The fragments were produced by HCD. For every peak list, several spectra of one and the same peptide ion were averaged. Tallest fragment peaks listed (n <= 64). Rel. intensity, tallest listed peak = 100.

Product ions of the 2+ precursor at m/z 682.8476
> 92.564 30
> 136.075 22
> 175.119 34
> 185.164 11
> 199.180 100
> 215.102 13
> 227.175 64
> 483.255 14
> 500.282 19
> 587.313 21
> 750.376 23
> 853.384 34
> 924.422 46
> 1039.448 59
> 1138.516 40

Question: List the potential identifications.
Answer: LLVDACYSPVER (confidence 99%)

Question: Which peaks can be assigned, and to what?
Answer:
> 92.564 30 [?]
> 136.075 22 [imm. Y]
> 175.119 34 [y1]
> 185.164 11 [?]
> 199.180 100 [a2]
> 215.102 13 [internal VD]
> 227.175 64 [b2]
> 483.255 14 [y4-NH3]
> 500.282 19 [y4]
> 587.313 21 [y5]
> 750.376 23 [y6]
> 853.384 34 [y7]
> 924.422 46 [y8]
> 1039.448 59 [y9]
> 1138.516 40 [y10]

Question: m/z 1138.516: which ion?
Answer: m/z 1138.516 is y10: the last 10 residues (VDACYSPVER), charge 1+.

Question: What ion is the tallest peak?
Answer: Assignment for m/z 199.180: a2, i.e. the first 2 residues (LL), charge 1+, minus CO.

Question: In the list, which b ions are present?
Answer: b2.

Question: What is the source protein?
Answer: DNA-directed RNA polymerase subunit alpha (rpoA, P0A7Z4), residues 171 to 182.